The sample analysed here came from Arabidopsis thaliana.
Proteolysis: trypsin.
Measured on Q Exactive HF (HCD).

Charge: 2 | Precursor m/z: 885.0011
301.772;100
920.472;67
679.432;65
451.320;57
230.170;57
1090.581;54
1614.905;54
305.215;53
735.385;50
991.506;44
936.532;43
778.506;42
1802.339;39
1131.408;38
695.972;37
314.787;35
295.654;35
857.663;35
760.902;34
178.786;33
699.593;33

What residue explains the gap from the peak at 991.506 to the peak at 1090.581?
The gap equals 99.075 and corresponds to valine (V), which has a residue mass of 99.068.

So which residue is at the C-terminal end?
K, lysine.

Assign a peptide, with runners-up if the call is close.
#1 [TMTpro]-SVEDANAVVEK[TMTpro] (99%)

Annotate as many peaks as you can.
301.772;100 ?
920.472;67 b6
679.432;65 y3
451.320;57 y1
230.170;57 ?
1090.581;54 b8
1614.905;54 ?
305.215;53 intact tag
735.385;50 b4
991.506;44 b7
936.532;43 ?
778.506;42 y4
1802.339;39 ?
1131.408;38 ?
695.972;37 ?
314.787;35 ?
295.654;35 ?
857.663;35 ?
760.902;34 ?
178.786;33 ?
699.593;33 ?

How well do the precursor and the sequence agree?
Taking 885.0005 as the calculated m/z, the error equals +0.7 ppm.

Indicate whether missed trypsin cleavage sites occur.
Missed cleavages: none.

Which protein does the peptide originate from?
Small ribosomal subunit protein cS22 (PSRP2, Q8VYM4), residues 126 to 136 (not unique: other genes encoding it, 2).